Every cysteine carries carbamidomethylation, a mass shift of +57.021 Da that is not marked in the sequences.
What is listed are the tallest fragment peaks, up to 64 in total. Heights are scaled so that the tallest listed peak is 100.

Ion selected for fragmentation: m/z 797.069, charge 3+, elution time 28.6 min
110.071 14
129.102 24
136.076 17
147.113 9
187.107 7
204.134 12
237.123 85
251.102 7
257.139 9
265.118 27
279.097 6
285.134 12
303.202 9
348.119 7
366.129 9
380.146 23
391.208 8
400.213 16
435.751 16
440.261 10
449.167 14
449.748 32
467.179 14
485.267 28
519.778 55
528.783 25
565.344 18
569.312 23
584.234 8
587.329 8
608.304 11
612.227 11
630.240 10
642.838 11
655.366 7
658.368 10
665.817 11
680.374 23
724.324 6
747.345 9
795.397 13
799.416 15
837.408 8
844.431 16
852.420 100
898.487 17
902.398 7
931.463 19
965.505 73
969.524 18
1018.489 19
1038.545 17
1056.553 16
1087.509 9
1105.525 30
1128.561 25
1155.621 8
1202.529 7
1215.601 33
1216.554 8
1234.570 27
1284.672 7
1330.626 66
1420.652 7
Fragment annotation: 147.113 is y1 +K, 204.134 is y2 +G, 303.202 is y3 +V, 440.261 is y4 +H, 587.329 is y5 +F, 658.368 is y6 +A, 844.431 is y8 +GE, 931.463 is y9 +S, 1018.489 is y10 +S, 1105.525 is y11 +S, 1234.570 is y12 +E, 655.366 is b5, 799.416 is b7 +SG, 400.213 is b7++, 898.487 is b8 +V, 449.748 is b8++, 969.524 is b9 +A, 485.267 is b9++, 1056.553 is b10 +S, 528.783 is b10++, 1155.621 is b11 +V, 1284.672 is b12 +E, 642.838 is b12++, 129.102 is y1-H2O, 187.107 is y2-NH3, 1087.509 is y11-H2O, 1216.554 is y12-H2O, 391.208 is b7-H2O++, 1038.545 is b10-H2O, 519.778 is b10-H2O++, 569.312 is b11-H2O++, 257.139 is FH-CO internal, 285.134 is FH internal, 110.071 is immonium H
What it could be:
1. LRHTFSGVASVESSSGEAFHVGK, probability 99%
Share of listed intensity explained: 45% | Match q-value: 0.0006 | Protein's organism: Bos taurus | Precursor neutral mass: 2388.185 Da | Termini: one end was not made by the enzyme | Residues the ladder does not order: L1-F5, S6-G7, G16-E17

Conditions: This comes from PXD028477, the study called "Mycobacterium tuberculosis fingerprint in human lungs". The study covers Homo sapiens and Mycobacterium tuberculosis H37Rv. The digestion used trypsin. Note that the instrument was Q Exactive HF-X.